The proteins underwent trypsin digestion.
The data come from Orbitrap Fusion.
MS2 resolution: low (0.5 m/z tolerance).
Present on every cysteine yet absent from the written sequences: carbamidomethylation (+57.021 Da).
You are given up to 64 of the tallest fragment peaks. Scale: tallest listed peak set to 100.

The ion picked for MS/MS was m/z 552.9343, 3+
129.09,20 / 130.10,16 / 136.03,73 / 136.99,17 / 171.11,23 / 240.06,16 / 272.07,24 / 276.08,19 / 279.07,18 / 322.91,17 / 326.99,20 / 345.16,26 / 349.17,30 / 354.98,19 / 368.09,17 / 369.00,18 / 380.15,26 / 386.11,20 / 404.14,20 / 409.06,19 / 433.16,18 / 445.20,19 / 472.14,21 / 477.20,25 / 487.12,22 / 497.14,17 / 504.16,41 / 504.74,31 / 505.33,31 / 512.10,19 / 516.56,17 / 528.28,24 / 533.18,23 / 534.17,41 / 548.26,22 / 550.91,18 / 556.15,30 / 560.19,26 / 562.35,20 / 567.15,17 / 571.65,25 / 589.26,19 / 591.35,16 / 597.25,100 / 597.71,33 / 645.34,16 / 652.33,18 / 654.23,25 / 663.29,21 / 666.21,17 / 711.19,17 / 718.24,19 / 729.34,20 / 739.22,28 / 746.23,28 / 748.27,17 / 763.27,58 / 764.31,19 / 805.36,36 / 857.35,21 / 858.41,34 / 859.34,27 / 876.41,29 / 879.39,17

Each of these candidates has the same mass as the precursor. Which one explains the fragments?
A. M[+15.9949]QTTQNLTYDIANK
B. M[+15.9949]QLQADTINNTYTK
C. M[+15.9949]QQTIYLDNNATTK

C
b and y ion matches: 3 for A, 2 for B and 7 for C.

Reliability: 0.99
Explained peaks: 349.17 -> y3; 534.17 -> y5; 763.27 -> y7; 876.41 -> y8; 276.08 -> b2; 404.14 -> b3; 562.35 -> b9²⁺; 129.09 -> y1-H2O; 386.11 -> b3-H2O; 487.12 -> b4-H2O; 477.20 -> a4; 136.03 -> Y immonium